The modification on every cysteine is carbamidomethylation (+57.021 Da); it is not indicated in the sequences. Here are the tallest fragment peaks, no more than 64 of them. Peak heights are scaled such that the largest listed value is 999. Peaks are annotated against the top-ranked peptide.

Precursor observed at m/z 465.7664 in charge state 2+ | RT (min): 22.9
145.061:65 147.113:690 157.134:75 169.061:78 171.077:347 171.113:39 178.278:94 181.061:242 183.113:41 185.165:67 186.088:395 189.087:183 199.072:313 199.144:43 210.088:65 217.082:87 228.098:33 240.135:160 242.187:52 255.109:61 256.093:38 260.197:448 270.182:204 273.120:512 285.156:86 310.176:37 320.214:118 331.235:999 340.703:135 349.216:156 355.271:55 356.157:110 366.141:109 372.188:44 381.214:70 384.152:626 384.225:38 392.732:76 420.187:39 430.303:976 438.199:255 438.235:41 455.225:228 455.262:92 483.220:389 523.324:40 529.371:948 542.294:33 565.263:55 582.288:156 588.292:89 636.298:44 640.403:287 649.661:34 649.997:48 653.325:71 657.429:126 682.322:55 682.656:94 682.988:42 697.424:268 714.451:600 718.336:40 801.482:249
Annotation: 147.113 is y1 +K | 260.197 is y2 +I | 331.235 is y3 +A | 430.303 is y4 +V | 529.371 is y5 +V | 657.429 is y6 +Q | 714.451 is y7 +G | 801.482 is y8 +S | 217.082 is b2 +ES | 242.187 is y2-H2O | 640.403 is y6-NH3 | 697.424 is y7-NH3 | 349.216 is y7-NH3++ | 392.732 is y8-NH3++ | 199.072 is b2-H2O | 256.093 is b3-H2O | 384.152 is b4-H2O | 483.220 is b5-H2O | 582.288 is b6-H2O | 653.325 is b7-H2O | 189.087 is a2 | 145.061 is SG internal | 171.113 is VA internal | 186.088 is GQ internal | 199.144 is VV internal | 255.109 is SGQ-H2O internal | 270.182 is VVA internal | 273.120 is SGQ internal | 285.156 is GQV internal | 372.188 is SGQV internal | 384.225 is GQVV internal
Interpretation: ESGQVVAIK, 99%
PTMs: none; Precursor mass error: +0.1 ppm

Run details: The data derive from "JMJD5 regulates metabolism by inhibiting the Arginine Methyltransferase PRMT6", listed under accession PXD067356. Organisms in this study: Homo sapiens and Mus musculus. The sample: genotype: JMJD5 wild type. The peptides come from proteins digested with trypsin. Fragmentation by HCD; spectra measured on Orbitrap Fusion Lumos.